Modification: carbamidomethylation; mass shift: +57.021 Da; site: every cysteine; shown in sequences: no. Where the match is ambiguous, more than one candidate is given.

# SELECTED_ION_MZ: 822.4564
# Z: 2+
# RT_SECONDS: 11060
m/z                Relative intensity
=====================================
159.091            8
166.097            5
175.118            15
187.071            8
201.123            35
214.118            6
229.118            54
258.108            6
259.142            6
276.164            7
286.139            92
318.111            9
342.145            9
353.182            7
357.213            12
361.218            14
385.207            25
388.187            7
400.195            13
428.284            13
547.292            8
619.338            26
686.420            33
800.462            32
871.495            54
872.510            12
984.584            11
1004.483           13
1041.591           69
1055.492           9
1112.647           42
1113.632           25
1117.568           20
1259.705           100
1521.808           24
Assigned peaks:
m/z 175.118: y1+
m/z 201.123: a2+
m/z 229.118: b2+
m/z 259.142: y2-NH3+
m/z 276.164: y2+
m/z 286.139: b3+
m/z 357.213: a4+
m/z 385.207: b4+
m/z 686.420: y6+
m/z 800.462: y7+
m/z 871.495: y8+
m/z 984.584: y9+
m/z 1041.591: y10+
m/z 1112.647: y11+
m/z 1259.705: y12+
Best candidate: DLGVFAGLANPLTVTR
Reliability: confident
Other contenders: none in contention
Mods: none
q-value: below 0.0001
Source protein: Anthranilate synthase component 2 (trpG, P20576)

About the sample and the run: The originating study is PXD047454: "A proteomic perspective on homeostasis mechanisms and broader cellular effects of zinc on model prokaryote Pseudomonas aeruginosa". Species of origin: Pseudomonas aeruginosa PAO1. Sample details: material: cells; medium: M9 minimal medium; time: 16 h (mid-log phase). The protease here was trypsin. Instrument: Q Exactive.